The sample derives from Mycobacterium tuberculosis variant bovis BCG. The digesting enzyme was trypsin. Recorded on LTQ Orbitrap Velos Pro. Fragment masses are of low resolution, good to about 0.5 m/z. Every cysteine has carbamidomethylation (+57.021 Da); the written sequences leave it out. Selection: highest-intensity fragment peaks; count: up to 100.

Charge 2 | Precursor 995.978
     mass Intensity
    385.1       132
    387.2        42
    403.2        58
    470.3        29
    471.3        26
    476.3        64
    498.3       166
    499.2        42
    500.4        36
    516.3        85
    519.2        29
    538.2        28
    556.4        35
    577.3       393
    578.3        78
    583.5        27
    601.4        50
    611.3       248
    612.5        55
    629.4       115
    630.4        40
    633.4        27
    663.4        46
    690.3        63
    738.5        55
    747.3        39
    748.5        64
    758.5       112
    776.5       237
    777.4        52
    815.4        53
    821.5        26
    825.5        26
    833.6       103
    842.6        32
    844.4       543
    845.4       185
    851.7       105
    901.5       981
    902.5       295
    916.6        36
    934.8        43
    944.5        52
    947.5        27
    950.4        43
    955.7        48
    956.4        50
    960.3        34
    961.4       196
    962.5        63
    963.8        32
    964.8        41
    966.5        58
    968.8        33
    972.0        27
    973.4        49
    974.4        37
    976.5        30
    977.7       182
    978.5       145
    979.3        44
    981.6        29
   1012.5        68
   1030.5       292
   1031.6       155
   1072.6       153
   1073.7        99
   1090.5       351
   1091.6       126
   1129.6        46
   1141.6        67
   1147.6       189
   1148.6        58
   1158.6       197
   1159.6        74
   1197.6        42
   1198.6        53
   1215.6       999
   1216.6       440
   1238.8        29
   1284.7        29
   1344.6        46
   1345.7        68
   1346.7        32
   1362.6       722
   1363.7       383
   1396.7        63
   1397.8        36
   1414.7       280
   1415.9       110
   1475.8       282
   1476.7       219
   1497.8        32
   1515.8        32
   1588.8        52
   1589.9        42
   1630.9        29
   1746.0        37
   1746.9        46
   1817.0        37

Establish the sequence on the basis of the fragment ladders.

Precursor m/z = 995.978, charge = 2+, neutral mass = 1989.941 Da.

y series (read from the C-terminus; start 19.018, water plus a proton):
y 476.3: +457.3 = an open gap
y 577.3: +101.0 = T
y 690.3: +113.0 = L/I
y 747.3: +57.0 = G
y 844.4: +97.1 = P
y 901.5: +57.1 = G
y 1030.5: +129.0 = E
y 1158.6: +128.1 = K/Q
y 1215.6: +57.0 = G
y 1362.6: +147.0 = F
y 1475.8: +113.2 = L/I
y 1588.8: +113.0 = L/I
Subtract the last y ion from the whole peptide (MH+): 402.1 = an open gap

b series, N-terminal end first, starting from the mass of a proton (1.007):
b 403.2: +402.2 = an open gap
b 516.3: +113.1 = L/I
b 629.4: +113.1 = L/I
b 776.5: +147.1 = F
b 833.6: +57.1 = G
b 961.4: +127.8 = K/Q
b 1090.5: +129.1 = E
b 1147.6: +57.1 = G
b 1414.7: +267.1 = an open gap
b 1515.8: +101.1 = T
b 1630.9: +115.1 = D
b 1817.0: +186.1 = a gap that may be W, or A + D, or E + G, or S + V (this step gives no order)
From the final b ion to the full peptide (MH+, water subtracted): 155.9 = R

That gives [402.2 Da]LLFG(K/Q)EGPGLTD[186.1 Da]R; these steps do not settle the rest. I and L are not distinguished.

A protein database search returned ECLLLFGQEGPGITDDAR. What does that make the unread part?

402.2 Da is EC[+57.0215]L, whose residues add up to 402.157.
186.1 Da is DA, whose residues add up to 186.064.
The whole peptide comes to 1989.947 Da, against 1989.941 measured.

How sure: firm
Fragment assignments: y4 at 476.3 | y5 at 577.3 | y6 at 690.3 | y7 at 747.3 | y8 at 844.4 | y9 at 901.5 | y10 at 1030.5 | y11 at 1158.6 | y12 at 1215.6 | y13 at 1362.6 | y14 at 1475.8 | y15 at 1588.8 | y16^2 at 851.7 | b3 at 403.2 | b4 at 516.3 | b5 at 629.4 | b6 at 776.5 | b7 at 833.6 | b8 at 961.4 | b9 at 1090.5 | b10 at 1147.6 | b13 at 1414.7 | b14 at 1515.8 | b15 at 1630.9 | b17 at 1817.0 | y10-H2O at 1012.5 | y11-NH3 at 1141.6 | y12-H2O at 1197.6 | y12-NH3 at 1198.6 | y13-H2O at 1344.6 | b3-H2O at 385.1 | b4-H2O at 498.3 | b5-H2O at 611.3 | b6-H2O at 758.5 | b7-H2O at 815.4 | b8-NH3 at 944.5 | b9-H2O at 1072.6 | b10-H2O at 1129.6 | b12-NH3 at 1284.7 | b13-H2O at 1396.7 | b14-H2O at 1497.8 | a5 at 601.4 | a6 at 748.5 | y5 isotope at 578.3 | b5-H2O isotope at 612.5 | b5 isotope at 630.4 | b6 isotope at 777.4 | y8 isotope at 845.4 | y9 isotope at 902.5 | b8 isotope at 962.5 | y10 isotope at 1031.6 | b9-H2O isotope at 1073.7 | b9 isotope at 1091.6 | b10 isotope at 1148.6 | y11 isotope at 1159.6 | y12 isotope at 1216.6 | y13 isotope at 1363.7 | b13 isotope at 1415.9 | y14 isotope at 1476.7 | y15 isotope at 1589.9